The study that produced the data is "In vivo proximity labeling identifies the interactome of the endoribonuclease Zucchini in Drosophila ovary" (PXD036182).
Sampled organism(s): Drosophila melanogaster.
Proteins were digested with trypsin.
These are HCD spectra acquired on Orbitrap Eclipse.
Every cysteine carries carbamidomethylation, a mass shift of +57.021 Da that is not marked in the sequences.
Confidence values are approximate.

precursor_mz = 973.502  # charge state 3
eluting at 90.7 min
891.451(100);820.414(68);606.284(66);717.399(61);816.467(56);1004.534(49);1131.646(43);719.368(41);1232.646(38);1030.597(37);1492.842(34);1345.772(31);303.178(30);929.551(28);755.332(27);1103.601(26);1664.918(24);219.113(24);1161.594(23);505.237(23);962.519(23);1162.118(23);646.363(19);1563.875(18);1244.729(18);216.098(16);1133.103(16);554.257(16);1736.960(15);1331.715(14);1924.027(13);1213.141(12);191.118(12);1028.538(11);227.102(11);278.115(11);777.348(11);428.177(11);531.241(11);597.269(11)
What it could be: {"FAYNTGPLMGMATAFTLTTLVATNARGK": "99%"}
Mods: none
Elemental formula: C130H208N34O38S2
Calculated mass: 2917.4830 Da
Share of listed intensity explained: 44%
Cleavages seen: 15 of 27
From protein: NADH dehydrogenase [ubiquinone] 1 alpha subcomplex subunit 11 (ND-B14.7, Q7JYH3)
Protein's organism: Drosophila melanogaster
Measured neutral mass: 2917.484 Da
Residues the ladder does not order: F1-A2, Y3-T5, P7-M9, G10-A12, T23-K28
Interpreted peaks: 646.363 y6, 717.399 y7, 816.467 y8, 929.551 y9, 1030.597 y10, 1131.646 y11, 1244.729 y12, 1345.772 y13, 1492.842 y14, 1563.875 y15, 1664.918 y16, 1924.027 y19, 962.519 y19^2, 1133.103 y22^2, 219.113 b2, 597.269 b5, 191.118 a2, 216.098 int. NT, 278.115 int. YN
Probable co-eluting peptide: SNPENNVGLM[Oxidation]TLSNTVEVLATLTSDAGR/3 at m/z 973.82, with 303.178 y3, 428.177 b4, 505.237 y5, 606.284 y6, 719.368 y7, 755.332 b7, 820.414 y8, 891.451 y9, 1004.534 y10, 1103.601 y11, 1232.646 y12, 1331.715 y13